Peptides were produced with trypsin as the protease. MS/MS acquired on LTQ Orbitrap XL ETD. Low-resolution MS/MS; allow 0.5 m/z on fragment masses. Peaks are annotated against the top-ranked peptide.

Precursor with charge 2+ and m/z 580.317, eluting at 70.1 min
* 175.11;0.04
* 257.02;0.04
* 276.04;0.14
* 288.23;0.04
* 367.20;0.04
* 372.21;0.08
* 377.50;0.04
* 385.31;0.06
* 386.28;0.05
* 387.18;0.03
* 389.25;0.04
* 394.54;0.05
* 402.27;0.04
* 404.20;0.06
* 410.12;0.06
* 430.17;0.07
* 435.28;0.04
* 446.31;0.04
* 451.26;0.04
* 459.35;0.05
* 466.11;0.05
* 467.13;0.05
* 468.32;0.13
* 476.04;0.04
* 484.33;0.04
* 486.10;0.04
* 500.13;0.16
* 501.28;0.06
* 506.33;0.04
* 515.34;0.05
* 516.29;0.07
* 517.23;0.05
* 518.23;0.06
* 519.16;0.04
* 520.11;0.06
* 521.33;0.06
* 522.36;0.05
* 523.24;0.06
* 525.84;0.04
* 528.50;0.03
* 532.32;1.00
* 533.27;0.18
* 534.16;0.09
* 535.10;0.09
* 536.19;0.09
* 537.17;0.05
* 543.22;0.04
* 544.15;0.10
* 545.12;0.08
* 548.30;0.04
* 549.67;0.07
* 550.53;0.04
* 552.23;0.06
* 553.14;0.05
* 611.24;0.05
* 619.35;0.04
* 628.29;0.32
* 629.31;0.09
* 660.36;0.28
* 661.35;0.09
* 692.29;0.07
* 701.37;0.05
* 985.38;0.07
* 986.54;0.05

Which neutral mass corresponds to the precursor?
1158.619 Da, i.e. (m/z − 1.00728) × 2.

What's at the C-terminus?
The residue is arginine (R).

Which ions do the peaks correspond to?
y1 = 175.11; y2 = 288.23; y3 = 435.28; y4 = 532.32; y5 = 660.36; y7++ = 468.32; b3 = 372.21; b4 = 500.13; b5 = 628.29; y4-NH3 = 515.34; b5-NH3 = 611.24; b4 iso1 = 501.28; y4 iso1 = 533.27; b5 iso1 = 629.31; y5 iso1 = 661.35

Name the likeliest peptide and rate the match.
[Gln->pyro-Glu]-QLFQQPFIR
Estimated probability: 99%

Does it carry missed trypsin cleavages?
Zero.

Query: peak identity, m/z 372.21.
The peak at m/z 372.21 belongs to b3, i.e. the first 3 residues (QLF), charge 1+.

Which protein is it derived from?
non-specific serine/threonine protein kinase (TCDM_08577, V5BC28), residues 354 to 362.